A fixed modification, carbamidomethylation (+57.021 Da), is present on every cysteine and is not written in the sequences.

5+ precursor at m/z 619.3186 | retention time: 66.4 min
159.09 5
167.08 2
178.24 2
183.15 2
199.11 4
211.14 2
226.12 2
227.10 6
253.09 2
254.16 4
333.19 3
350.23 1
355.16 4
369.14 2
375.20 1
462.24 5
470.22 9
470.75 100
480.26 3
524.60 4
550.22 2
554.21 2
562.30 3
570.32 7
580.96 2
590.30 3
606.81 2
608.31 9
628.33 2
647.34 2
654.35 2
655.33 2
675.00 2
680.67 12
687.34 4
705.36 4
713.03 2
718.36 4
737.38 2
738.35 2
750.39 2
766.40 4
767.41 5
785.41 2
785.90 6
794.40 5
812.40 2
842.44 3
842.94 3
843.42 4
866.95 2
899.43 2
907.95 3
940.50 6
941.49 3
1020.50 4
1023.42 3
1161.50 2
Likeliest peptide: IPEQSVLLLHACAHNPTGVDPRPEQWK
Match probability: 0.90
Chemical formula: C137H214N40O40S | Explained intensity: 65% | Cleavages seen: 8 of 26 | From protein: Aspartate aminotransferase, mitochondrial (Got2, P05202) | Protein positions: 201-227 | Protein's organism: Mus musculus | Precursor neutral mass: 3091.557 Da
Explained peaks:
- 159.09: immonium W
- 183.15: a2
- 199.11: internal-PT
- 211.14: b2
- 227.10: internal-PE
- 254.16: internal-PR
- 333.19: y2
- 355.16: internal-PEQ
- 462.24: y7-NH3^2+
- 470.22: internal-PTGVD
- 470.75: y7^2+
- 480.26: internal-PRPE
- 608.31: internal-PRPEQ
- 654.35: b6
- 687.34: y5
- 705.36: y12^2+
- 718.36: b20^3+
- 785.41: b14^2+
- 794.40: internal-PRPEQW
- 842.44: b15^2+
- 842.94: b15^2+ isotope
- 940.50: y7
- 941.49: b17^2+

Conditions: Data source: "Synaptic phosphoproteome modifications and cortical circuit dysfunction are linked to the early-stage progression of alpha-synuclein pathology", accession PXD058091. In terms of species, the sample is from Mus musculus. The sample: strain: C57; material: sensorimotor cortex homogenate; treatment: alpha-synuclein preformed fibrils; time: 3 months post-injection; extract: phosphopeptide enrichment (PolyMAC). Digestion of the proteins employed trypsin. Peptides were fragmented with HCD and the spectra were recorded on Orbitrap Fusion Lumos.